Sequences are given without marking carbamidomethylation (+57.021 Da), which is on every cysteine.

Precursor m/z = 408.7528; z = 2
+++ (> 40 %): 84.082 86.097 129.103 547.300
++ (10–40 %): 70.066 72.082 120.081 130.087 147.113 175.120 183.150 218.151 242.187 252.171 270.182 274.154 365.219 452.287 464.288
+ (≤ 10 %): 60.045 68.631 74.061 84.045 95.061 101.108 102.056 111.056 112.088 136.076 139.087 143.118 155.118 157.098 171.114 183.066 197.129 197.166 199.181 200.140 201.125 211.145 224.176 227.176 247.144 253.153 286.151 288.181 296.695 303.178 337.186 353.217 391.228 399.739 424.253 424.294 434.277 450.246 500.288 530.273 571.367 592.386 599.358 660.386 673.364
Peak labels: [(147.113, "y1+ +K"), (218.151, "y2+ +A"), (365.219, "y3+ +F"), (464.288, "y4+ +V"), (592.386, "y5+ +K"), (296.695, "y5++"), (353.217, "b3+ +(pyro)-QLK"), (452.287, "b4+ +V"), (599.358, "b5+ +F"), (129.103, "y1-H2O+"), (130.087, "y1-NH3+"), (200.140, "y2-H2O+"), (201.125, "y2-NH3+"), (288.181, "y5-NH3++"), (434.277, "b4-H2O+"), (84.045, "a1+"), (197.129, "a2+"), (424.294, "a4+"), (72.082, "imm V"), (84.082, "imm K-NH3"), (86.097, "imm L/I"), (101.108, "imm K"), (120.081, "imm F")]
Matches:
#1 (pyro)-QLKVFAK	99%
Matched intensity: 54%
Measured neutral mass: 815.491 Da
Order taken from the database: Q1-L2

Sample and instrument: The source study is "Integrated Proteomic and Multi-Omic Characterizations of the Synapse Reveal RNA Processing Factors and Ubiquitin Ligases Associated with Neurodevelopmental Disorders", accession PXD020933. Organisms in this study: Homo sapiens and Mus musculus. Sample conditions: material: cortex; genotype: wild type; treatment: immunoprecipitation with anti-CUL3; time: adult; extract: immunoprecipitate. Proteins were digested with trypsin. Instrument: Q Exactive (fragmentation by HCD).